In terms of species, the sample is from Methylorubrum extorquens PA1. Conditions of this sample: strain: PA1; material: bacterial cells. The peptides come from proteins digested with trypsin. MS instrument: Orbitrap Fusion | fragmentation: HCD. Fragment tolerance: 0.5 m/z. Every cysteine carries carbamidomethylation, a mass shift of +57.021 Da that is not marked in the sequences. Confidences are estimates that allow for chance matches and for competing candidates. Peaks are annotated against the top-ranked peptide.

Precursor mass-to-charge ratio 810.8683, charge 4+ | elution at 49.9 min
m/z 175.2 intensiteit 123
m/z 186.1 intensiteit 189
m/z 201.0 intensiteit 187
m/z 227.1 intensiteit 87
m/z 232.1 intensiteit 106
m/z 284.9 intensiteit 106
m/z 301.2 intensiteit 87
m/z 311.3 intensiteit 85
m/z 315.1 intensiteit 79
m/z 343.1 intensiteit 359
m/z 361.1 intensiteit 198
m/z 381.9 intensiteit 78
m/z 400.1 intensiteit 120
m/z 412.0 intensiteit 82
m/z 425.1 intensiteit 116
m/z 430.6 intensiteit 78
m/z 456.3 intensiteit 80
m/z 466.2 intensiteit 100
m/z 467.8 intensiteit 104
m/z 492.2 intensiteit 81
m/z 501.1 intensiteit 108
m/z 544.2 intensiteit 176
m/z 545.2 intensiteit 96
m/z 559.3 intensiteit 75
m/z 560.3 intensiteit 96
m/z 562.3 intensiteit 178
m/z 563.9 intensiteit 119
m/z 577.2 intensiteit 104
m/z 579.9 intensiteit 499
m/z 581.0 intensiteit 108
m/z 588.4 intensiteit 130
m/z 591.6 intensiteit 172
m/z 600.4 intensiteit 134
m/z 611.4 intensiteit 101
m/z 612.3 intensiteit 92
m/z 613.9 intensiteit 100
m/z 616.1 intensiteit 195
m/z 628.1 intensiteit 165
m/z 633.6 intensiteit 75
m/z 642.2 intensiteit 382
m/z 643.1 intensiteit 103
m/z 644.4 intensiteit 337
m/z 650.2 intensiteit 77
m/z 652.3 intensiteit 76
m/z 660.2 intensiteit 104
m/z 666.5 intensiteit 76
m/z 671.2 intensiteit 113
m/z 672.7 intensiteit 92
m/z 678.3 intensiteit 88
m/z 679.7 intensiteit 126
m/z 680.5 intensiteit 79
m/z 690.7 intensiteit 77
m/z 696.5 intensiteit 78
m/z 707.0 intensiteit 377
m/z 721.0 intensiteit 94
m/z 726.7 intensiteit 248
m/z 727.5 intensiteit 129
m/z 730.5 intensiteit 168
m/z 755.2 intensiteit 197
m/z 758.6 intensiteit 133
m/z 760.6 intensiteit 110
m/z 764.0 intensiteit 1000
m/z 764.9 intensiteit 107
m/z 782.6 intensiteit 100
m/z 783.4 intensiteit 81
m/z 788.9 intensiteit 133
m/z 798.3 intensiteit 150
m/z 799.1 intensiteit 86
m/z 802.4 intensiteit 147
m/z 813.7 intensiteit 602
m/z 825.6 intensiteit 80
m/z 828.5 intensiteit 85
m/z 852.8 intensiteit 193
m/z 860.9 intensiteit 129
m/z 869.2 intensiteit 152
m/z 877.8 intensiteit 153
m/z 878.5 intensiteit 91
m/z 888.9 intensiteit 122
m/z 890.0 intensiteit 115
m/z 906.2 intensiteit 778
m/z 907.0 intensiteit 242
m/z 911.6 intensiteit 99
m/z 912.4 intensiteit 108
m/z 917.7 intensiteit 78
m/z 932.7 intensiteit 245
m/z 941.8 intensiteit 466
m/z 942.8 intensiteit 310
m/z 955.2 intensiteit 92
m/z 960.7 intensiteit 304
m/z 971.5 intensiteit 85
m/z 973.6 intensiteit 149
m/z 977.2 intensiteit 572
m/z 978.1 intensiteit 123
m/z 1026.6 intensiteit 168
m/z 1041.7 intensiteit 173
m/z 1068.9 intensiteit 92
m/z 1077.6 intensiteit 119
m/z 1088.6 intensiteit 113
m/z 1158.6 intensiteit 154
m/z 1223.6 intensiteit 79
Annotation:
y_1: 175.2
y_3: 425.1
y_4: 588.4
y_6: 782.6
y_7: 911.6
y_8: 1026.6
y_11^2: 642.2
y_13^2: 764.0
y_16^2: 906.2
y_17^2: 941.8
y_18^2: 977.2
y_19^2: 1041.7
b_3: 232.1
b_4: 361.1
b_6: 559.3
b_10: 973.6
b_4-H2O: 343.1
b_15-H2O^2 or y_12^2: 707.0
y_23^3 or y_14^2: 813.7
Sequence: SGSEPTEDGLDAEAAGQVNEGTVDEGHYHLR 90%
Modified residues: none
Formula: C133H202N40O55
Error: +6.2 ppm
Protein: KaiB domain protein (Mchl_4477, B7KP01)
Protein's organism: Methylorubrum extorquens
Order taken from the database: S1-S3, P5-T6, E7-L10, D11-A12, G16-V18, N19-E20, G21-V23, G26-H27, H29-L30